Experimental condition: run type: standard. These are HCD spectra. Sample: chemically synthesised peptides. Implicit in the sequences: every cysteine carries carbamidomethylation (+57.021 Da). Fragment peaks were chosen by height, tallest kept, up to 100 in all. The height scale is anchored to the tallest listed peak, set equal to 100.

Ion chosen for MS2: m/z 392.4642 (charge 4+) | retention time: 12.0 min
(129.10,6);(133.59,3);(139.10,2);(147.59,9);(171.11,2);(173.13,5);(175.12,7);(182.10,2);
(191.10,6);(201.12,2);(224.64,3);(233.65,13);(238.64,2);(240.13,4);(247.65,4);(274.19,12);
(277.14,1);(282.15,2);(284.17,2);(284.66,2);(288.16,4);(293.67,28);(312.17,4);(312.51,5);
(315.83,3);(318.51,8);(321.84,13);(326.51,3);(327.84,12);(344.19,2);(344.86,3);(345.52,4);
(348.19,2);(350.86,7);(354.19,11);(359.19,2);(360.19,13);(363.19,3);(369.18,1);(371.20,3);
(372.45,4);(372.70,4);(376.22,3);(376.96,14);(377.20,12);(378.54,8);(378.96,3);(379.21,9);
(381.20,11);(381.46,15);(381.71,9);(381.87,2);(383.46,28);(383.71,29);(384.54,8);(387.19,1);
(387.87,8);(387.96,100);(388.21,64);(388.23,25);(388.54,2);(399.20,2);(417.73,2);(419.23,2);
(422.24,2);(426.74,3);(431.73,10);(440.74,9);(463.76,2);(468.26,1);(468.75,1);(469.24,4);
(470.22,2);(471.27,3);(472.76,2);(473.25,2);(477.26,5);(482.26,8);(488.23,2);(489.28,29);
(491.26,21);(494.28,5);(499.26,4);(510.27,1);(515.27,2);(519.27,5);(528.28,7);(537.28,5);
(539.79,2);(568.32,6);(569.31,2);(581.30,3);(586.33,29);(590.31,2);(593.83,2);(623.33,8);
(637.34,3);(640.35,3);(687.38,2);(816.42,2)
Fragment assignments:
mz,ion
175.12,y1+
274.19,y2+
388.23,y3+
489.28,y4+
586.33,y5+
293.67,y5++
687.38,y6+
344.19,y6++
816.42,y7+
472.76,y8++
537.28,y9++
593.83,y10++
637.34,y11++
147.59,b2++
381.20,b3+
191.10,b3++
494.28,b4+
247.65,b4++
623.33,b5+
312.17,b5++
376.22,b6++
440.74,b7++
491.26,b8++
327.84,b8+++
539.79,b9++
360.19,b9+++
590.31,b10++
371.20,y3-NH3+
471.27,y4-H2O+
568.32,y5-H2O+
569.31,y5-NH3+
284.66,y5-H2O++
463.76,y8-H2O++
528.28,y9-H2O++
277.14,b2-NH3+
363.19,b3-H2O+
182.10,b3-H2O++
477.26,b4-NH3+
238.64,b4-H2O++
431.73,b7-H2O++
482.26,b8-H2O++
581.30,b10-H2O++
387.96,prec-H2O++++
388.21,prec-NH3++++
173.13,internal SI-CO
201.12,internal SI
359.19,internal KET
369.18,internal EKE-H2O
387.19,internal EKE
488.23,internal EKET
Sequence: RHSIEKETPTNVR
ID confidence: 0.99
Other contenders: n/a
PTMs: none
Molecular formula: C65H111N23O22
Explained intensity: 63%
Bond coverage: 11 of 12
Neutral mass: 1565.828 Da
Order not fixed by the main ion series: R1-H2